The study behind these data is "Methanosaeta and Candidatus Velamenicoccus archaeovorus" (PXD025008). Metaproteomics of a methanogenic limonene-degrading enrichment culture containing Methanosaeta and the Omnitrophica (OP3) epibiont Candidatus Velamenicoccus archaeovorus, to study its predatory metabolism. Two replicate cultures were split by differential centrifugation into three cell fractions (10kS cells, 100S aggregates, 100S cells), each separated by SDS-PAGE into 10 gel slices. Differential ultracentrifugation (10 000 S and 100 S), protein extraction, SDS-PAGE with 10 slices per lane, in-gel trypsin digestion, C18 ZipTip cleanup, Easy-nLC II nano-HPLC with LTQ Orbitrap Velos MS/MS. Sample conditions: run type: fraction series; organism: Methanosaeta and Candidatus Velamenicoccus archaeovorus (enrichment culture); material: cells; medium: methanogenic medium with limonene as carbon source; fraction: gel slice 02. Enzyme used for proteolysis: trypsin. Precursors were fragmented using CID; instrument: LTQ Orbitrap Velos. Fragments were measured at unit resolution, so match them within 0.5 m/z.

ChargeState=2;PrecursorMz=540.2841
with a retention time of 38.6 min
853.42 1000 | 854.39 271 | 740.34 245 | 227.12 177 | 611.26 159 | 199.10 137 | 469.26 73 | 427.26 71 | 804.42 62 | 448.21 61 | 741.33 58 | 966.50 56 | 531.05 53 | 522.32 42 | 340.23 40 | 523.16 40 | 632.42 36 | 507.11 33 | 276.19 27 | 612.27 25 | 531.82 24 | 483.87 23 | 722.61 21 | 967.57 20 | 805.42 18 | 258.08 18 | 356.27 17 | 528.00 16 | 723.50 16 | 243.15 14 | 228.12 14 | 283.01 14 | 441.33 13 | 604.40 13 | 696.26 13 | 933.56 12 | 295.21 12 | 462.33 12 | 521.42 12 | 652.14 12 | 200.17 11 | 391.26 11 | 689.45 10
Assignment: ILLEYGDEK
Confidence: high, 99%
Mods: none; Chemical formula: C49H78N10O17; Bonds covered: 6 of 8; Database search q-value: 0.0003; Neutral mass: 1078.554 Da
Annotated peaks:
  199.10 a2
  227.12 b2
  276.19 y2
  340.23 b3
  427.26 y7^2+
  448.21 y4
  469.26 b4
  483.87 y8^2+
  611.26 y5
  612.27 y5 M+1
  632.42 b5
  740.34 y6
  741.33 y6 M+1
  804.42 b7
  805.42 b7 M+1
  853.42 y7
  854.39 y7 M+1
  966.50 y8
  967.57 y8 M+1